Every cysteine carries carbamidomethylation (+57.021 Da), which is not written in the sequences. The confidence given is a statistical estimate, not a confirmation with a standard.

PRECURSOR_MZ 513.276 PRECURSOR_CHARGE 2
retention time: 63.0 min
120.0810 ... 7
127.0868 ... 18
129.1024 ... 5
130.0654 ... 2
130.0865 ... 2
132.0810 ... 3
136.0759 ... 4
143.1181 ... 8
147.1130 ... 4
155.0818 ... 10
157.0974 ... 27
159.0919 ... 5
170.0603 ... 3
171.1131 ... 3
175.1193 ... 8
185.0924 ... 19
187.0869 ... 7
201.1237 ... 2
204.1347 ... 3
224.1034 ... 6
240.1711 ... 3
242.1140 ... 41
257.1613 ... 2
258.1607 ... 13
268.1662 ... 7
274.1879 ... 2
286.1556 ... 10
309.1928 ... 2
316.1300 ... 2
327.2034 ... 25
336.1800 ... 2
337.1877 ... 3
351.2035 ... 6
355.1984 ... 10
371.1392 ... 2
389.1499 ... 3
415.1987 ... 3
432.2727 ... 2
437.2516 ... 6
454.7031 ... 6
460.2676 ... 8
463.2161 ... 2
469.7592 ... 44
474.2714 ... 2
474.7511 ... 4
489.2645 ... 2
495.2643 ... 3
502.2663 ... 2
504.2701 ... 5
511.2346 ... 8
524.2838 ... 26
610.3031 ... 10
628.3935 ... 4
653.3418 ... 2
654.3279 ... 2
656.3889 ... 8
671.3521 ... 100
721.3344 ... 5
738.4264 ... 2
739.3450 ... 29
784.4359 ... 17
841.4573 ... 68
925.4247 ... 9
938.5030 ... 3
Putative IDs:
* SPGIFSYVR (confidence 0.99)
Mods: none | Elemental formula: C48H72N12O13 | Theoretical neutral mass: 1024.5342 Da | Cleavages seen: 8 of 8 | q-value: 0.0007 | Specificity: one end was not made by the enzyme | Residues the ladder does not order: none
Matched peaks:
120.0810 ... 7 F immonium
127.0868 ... 18 internal-PG-CO
129.1024 ... 5 none
130.0654 ... 2 none
130.0865 ... 2 none
132.0810 ... 3 none
136.0759 ... 4 Y immonium
143.1181 ... 8 internal-GI-CO
147.1130 ... 4 none
155.0818 ... 10 internal-PG
157.0974 ... 27 a2
159.0919 ... 5 none
170.0603 ... 3 none
171.1131 ... 3 internal-GI
175.1193 ... 8 y1
185.0924 ... 19 b2
187.0869 ... 7 none
201.1237 ... 2 none
204.1347 ... 3 none
224.1034 ... 6 b3-H2O
240.1711 ... 3 none
242.1140 ... 41 b3
257.1613 ... 2 y2-NH3
258.1607 ... 13 none
268.1662 ... 7 internal-PGI
274.1879 ... 2 y2
286.1556 ... 10 none
309.1928 ... 2 none
316.1300 ... 2 none
327.2034 ... 25 a4
336.1800 ... 2 y5 2+
337.1877 ... 3 b4-H2O
351.2035 ... 6 none
355.1984 ... 10 b4
371.1392 ... 2 none
389.1499 ... 3 none
415.1987 ... 3 none
432.2727 ... 2 none
437.2516 ... 6 y3
454.7031 ... 6 none
460.2676 ... 8 none
463.2161 ... 2 none
469.7592 ... 44 y8 2+
474.2714 ... 2 a5
474.7511 ... 4 none
489.2645 ... 2 none
495.2643 ... 3 none
502.2663 ... 2 b5
504.2701 ... 5 parent-H2O 2+
511.2346 ... 8 none
524.2838 ... 26 y4
610.3031 ... 10 none
628.3935 ... 4 none
653.3418 ... 2 y5-H2O
654.3279 ... 2 y5-NH3
656.3889 ... 8 none
671.3521 ... 100 y5
721.3344 ... 5 none
738.4264 ... 2 none
739.3450 ... 29 none
784.4359 ... 17 y6
841.4573 ... 68 y7
925.4247 ... 9 none
938.5030 ... 3 y8

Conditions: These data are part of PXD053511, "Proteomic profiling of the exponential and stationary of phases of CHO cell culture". Organism(s): Cricetulus griseus. A non-antibody-producing CHO-K1GS cell line was grown in shake flasks to compare the proteome of exponential and stationary growth phases. Cells were harvested at 96 h (exponential, n = 4 flasks) and at 168 h (stationary, n = 4 flasks) after seeding. Sample details: strain: CHO-K1GS (non-antibody producing); material: cell pellet; medium: CD FortiCHO with 4 mM L-glutamine; treatment: cycloheximide before harvest; dose: 100 µg/ml for 5 min; time: 96 h (exponential phase). The digest was prepared with trypsin. Acquisition: HCD on Orbitrap Eclipse.